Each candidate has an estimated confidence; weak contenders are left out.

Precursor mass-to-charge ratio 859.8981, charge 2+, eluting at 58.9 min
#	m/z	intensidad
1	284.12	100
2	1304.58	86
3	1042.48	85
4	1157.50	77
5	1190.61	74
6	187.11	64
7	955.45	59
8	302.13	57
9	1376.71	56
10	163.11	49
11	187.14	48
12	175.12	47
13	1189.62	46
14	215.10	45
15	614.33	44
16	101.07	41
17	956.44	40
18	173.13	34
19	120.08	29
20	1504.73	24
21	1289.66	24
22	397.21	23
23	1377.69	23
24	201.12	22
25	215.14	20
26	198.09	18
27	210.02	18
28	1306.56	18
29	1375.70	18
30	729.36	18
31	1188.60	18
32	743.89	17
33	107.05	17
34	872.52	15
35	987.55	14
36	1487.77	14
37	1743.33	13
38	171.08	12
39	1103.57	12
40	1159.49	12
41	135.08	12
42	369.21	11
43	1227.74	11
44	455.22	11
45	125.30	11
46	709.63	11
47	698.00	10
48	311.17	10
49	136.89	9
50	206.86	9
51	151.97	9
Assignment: DVSIFDSPEDYYLR
Estimated probability: 0.99
Lower-ranked matches: -
Modified residues: none
Elemental formula: C78H111N17O27
Theoretical neutral mass: 1717.7835 Da
Error: -1.1 ppm
Explained intensity: 50%
Backbone bonds with an ion: 9 of 13
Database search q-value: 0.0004
Neutral mass: 1717.782 Da
Residues the ladder does not order: D1-V2, P8-E9, Y11-L13
Fragment annotation:
120.08: F immonium
173.13: SI-CO internal
175.12: y1
187.11: a2
201.12: SI internal
215.10: b2
284.12: b3-H2O
302.13: b3
397.21: b4-H2O
614.33: y4
729.36: y5
955.45: y7
1042.48: y8
1157.50: y9
1304.58: y10

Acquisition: The sample was digested using trypsin. Which instrument and fragmentation? Q Exactive and HCD.